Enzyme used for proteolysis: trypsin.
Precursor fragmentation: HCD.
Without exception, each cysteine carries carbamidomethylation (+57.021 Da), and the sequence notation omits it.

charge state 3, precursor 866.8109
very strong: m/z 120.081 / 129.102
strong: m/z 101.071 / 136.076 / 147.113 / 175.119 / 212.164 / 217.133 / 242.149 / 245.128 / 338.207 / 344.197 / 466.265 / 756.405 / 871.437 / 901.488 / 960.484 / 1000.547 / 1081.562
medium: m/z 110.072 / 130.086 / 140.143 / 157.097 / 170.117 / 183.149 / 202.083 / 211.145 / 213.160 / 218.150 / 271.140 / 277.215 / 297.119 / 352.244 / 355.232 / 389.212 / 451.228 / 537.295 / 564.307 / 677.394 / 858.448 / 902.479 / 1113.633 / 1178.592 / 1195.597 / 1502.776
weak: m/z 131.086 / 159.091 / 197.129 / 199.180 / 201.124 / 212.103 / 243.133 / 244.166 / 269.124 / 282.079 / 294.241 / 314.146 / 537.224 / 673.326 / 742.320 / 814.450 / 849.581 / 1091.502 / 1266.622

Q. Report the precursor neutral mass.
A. Applying (m/z − 1.00728) × 3 yields 2597.411 Da.

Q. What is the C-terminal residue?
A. Arginine, written R.

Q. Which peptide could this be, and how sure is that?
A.
- VGNPFVLLQQSSSQLVSHLLFER	0.99

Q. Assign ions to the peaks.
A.
120.081	imm(F)
129.102	a2
901.488	y7
101.071	imm(Q)
344.197	PFV internal
175.119	y1
1000.547	y8
871.437	y15-17^2
1502.776	y13
564.307	y4
355.232	LLQ internal
1113.633	y9
110.072	imm(H)
157.097	b2
271.140	b3
677.394	y5
451.228	y3
814.450	y6
269.124	GNP internal

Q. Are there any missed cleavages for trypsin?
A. Zero.

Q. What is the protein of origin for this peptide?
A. Zinc finger FYVE domain-containing protein 26 (ZFYVE26, Q68DK2), residues 1181 to 1203.

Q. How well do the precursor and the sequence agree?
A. Theoretical m/z 866.8061; mass error +5.5 ppm.